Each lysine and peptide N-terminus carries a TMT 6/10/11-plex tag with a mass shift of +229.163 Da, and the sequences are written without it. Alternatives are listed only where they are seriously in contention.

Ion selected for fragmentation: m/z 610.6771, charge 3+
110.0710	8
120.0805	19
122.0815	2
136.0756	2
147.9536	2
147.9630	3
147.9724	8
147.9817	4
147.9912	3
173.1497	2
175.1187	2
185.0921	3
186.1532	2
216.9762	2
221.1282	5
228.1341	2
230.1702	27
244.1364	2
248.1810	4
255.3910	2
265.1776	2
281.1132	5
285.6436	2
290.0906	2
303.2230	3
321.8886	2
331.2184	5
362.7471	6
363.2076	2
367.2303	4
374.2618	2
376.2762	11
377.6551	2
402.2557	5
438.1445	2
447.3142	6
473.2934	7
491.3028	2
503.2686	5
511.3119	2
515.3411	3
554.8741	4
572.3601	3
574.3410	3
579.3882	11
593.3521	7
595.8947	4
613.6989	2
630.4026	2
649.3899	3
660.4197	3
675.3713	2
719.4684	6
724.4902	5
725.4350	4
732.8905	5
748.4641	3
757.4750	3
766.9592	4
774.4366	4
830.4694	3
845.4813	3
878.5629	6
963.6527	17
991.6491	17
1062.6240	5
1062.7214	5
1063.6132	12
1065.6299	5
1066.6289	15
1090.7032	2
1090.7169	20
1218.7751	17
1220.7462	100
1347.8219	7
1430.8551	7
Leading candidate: HKPGIVQETTFD
How sure: high
Calculated monoisotopic mass: 1829.0089 Da
Precursor mass error: +0.3 ppm
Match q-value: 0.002
Protein: Afadin (AFDN, A0A8C0RDW1)
Protein positions: 525-536
Species: Canis lupus
Measured neutral mass: 1829.009 Da
Peak labels: 110.0710 immonium H, 120.0805 immonium F, 230.1702 intact tag, 281.1132 y2+, 362.7471 b2++, 367.2303 b1+, 724.4902 b2+, 878.5629 b4+, 963.6527 a5+, 991.6491 b5+, 1062.7214 a6+, 1090.7169 b6+, 1218.7751 b7+, 1347.8219 b8+, 1430.8551 b9-H2O+

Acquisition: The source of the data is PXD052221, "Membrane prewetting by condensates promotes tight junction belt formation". Organism of origin: Canis lupus familiaris. Recorded for this sample: strain: MDCK-II. Protein cleavage by trypsin. Note that the instrument was Orbitrap Fusion Lumos.